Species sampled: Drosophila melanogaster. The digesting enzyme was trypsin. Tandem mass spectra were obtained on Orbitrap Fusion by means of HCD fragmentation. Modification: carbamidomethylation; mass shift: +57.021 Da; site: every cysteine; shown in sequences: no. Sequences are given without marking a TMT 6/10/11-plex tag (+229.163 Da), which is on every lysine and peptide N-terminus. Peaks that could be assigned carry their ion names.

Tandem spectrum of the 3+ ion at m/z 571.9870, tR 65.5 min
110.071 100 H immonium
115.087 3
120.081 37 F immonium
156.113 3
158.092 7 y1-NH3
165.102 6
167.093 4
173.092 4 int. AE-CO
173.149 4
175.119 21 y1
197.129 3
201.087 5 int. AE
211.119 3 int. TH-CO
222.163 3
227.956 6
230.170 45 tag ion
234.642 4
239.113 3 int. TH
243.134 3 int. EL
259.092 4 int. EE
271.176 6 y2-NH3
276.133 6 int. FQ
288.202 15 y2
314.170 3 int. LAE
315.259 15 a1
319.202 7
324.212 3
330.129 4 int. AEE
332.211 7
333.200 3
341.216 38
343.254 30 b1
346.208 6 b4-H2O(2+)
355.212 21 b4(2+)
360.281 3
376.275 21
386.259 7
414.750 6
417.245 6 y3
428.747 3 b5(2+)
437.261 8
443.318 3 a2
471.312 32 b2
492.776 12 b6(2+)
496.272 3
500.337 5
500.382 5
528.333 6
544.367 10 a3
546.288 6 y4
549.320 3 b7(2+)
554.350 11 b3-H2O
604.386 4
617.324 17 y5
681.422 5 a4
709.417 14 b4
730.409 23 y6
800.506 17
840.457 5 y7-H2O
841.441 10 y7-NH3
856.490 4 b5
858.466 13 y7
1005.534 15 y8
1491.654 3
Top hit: IQTHFQLAEELR
Probability: 0.99
Share of listed intensity explained: 75% | Protein: UDP-glucose:glycoprotein glucosyltransferase (Uggt, Q09332) | Observed mass: 1712.939 Da